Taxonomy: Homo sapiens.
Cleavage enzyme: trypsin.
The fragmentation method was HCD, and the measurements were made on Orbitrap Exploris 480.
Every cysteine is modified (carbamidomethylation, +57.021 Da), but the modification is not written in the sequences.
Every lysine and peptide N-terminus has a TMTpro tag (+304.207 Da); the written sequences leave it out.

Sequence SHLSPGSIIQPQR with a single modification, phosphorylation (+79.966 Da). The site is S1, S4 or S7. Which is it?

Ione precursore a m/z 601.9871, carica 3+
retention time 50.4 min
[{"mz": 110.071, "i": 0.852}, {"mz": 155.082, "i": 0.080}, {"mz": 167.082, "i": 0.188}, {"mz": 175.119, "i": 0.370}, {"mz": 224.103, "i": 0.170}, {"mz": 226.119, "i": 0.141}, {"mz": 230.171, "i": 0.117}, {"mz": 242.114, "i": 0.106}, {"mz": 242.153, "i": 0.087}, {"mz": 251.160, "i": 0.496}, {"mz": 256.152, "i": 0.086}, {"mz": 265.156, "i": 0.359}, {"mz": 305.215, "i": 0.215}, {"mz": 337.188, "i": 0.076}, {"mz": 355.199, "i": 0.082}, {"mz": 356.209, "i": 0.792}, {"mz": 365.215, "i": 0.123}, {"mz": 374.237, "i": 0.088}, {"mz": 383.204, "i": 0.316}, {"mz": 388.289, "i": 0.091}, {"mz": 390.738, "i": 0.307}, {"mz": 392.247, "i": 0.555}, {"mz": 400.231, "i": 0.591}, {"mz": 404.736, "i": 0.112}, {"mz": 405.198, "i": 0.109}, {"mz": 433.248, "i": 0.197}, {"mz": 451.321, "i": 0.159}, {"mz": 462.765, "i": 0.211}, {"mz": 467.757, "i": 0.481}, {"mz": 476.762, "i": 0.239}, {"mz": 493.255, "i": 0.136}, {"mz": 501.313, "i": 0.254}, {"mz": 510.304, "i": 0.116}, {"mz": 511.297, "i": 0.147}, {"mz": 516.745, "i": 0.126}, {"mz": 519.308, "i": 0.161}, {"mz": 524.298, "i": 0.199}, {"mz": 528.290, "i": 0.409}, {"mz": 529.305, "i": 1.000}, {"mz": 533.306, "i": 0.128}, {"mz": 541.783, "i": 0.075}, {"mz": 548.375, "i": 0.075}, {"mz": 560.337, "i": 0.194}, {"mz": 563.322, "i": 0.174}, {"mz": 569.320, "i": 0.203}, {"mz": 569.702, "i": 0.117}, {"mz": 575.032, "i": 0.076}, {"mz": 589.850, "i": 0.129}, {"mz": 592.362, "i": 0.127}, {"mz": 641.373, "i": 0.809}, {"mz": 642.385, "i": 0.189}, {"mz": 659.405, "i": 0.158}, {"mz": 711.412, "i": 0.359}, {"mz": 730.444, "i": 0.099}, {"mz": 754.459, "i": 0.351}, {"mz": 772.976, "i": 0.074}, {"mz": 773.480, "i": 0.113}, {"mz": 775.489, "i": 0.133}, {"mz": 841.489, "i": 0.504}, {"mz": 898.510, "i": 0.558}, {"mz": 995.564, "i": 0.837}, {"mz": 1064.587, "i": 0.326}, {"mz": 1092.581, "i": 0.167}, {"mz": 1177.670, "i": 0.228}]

Site = S4; peptide = SHLS[Phospho]PGSIIQPQR. S4, not S1, is consistent with b2 2+ at 265.156, b1 at 392.247 and b2 at 529.305. S4, not S7, is consistent with y7 at 841.489, y8 at 898.510 and y9 at 995.564.

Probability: 99%
Ions assigned: H immonium at 110.071, internal PG at 155.082, y1 at 175.119, internal PGS-H2O at 224.103, internal QP at 226.119, internal PGS at 242.114, b2-H2O 2+ at 256.152, b2 2+ at 265.156, tag ion at 305.215, internal PGSI at 355.199, b4-H3PO4 2+ at 356.209, y3-NH3 at 383.204, b1 at 392.247, y3 at 400.231, b5-H3PO4 2+ at 404.736, b4 2+ at 405.198, b6-H3PO4 2+ at 433.248, b7-H3PO4 2+ at 476.762, a2 at 501.313, b2-H2O at 511.297, b7-H2O 2+ at 516.745, y4 at 528.290, b2 at 529.305, b8-H3PO4 2+ at 533.306, b9-H3PO4 2+ at 589.850, y5 at 641.373, b3 at 642.385, b4-H3PO4 at 711.412, y6 at 754.459, y7 at 841.489, y8 at 898.510, y9 at 995.564, y10-H3PO4 at 1064.587, y11-H3PO4 at 1177.670